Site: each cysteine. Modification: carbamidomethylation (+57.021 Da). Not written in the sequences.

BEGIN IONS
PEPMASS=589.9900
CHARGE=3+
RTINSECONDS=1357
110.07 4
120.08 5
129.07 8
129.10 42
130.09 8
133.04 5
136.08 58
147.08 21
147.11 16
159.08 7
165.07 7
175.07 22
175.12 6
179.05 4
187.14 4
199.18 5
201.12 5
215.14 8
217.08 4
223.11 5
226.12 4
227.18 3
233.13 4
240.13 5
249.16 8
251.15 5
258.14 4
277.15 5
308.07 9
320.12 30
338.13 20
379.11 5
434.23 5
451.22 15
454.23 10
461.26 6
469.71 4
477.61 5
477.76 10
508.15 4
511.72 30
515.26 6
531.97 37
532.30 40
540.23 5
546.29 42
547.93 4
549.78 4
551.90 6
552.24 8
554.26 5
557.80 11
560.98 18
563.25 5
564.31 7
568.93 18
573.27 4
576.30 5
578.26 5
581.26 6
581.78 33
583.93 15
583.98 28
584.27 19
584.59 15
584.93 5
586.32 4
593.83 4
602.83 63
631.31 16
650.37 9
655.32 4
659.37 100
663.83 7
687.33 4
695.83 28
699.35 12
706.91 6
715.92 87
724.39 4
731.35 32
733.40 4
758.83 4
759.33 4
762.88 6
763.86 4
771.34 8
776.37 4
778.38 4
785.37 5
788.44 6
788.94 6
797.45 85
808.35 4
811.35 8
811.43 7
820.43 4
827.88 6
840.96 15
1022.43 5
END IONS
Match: SSYLLIHQRVHTGEK (secure, 99%)
PTMs: none | Formula: C78H126N24O23 | Monoisotopic mass: 1766.9428 Da | Mass error: +3.1 ppm | Matched intensity: 63% | Bond coverage: 9 of 14
Peak identities: {"110.07": "Imm-H", "129.10": "y1-H2O+", "130.09": "y1-NH3+", "136.08": "Imm-Y", "147.08": "a2+", "147.11": "y1+", "159.08": "TG internal", "175.07": "b2+", "199.18": "LL-CO internal", "227.18": "LL internal", "249.16": "YL-CO internal", "251.15": "IH internal", "258.14": "y2-H2O+", "277.15": "YL internal", "320.12": "b3-H2O+", "338.13": "b3+", "434.23": "y4+", "451.22": "b4+", "477.61": "y12+++", "477.76": "y8++", "531.97": "y13+++", "532.30": "y13+++ 13C", "546.29": "y9++", "554.26": "y5-NH3+", "560.98": "y14+++", "564.31": "b5+", "583.98": "precursor-H2O+++", "593.83": "y10-H2O++", "602.83": "y10++", "650.37": "y11-H2O++", "659.37": "y11++", "706.91": "y12-H2O++", "715.92": "y12++", "788.44": "y13-H2O++", "788.94": "y13-H2O++ 13C", "797.45": "y13++", "811.43": "b14++", "840.96": "y14++"}

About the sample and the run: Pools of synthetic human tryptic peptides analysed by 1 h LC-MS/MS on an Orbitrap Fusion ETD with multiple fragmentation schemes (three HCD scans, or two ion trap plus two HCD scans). The sample: run type: standard. Acquired with HCD fragmentation. These are synthetic peptides, not a digest.